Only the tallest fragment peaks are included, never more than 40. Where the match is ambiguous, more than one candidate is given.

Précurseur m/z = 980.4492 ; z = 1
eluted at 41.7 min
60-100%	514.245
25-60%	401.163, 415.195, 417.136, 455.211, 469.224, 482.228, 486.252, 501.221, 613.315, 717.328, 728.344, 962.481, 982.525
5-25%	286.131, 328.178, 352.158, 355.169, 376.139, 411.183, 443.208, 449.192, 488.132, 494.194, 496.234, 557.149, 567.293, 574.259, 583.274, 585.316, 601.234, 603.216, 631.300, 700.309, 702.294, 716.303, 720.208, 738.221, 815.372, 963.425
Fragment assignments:
ion	m/z
b4	401.163
b5 +I	514.245
b6 +V	613.315
b7 +D	728.344
b8 +S	815.372
y4-H2O	449.192
b5-H2O	496.234
a5	486.252
a6	585.316
parent-NH3	963.425
int DIVD	443.208
Matches: {"GEVDIVDSF": "very strong, 99%"}
Matched intensity: 35%
Cleavages seen: 5 of 8
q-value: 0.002
Source protein: Versican core protein (VCAN, P13611)
Order taken from the database: G1-D4

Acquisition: Organism: Homo sapiens. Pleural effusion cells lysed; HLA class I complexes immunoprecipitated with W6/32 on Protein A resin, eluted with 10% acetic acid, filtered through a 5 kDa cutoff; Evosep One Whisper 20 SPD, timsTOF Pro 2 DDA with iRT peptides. Experimental condition: material: pleural effusion cells; clinical group: epithelioid malignant pleural mesothelioma; extract: HLA class I peptides (W6/32 immunoprecipitation). No enzymatic digestion preceded the measurement of these peptides. MS used: Bruker Daltonics timsTOF series.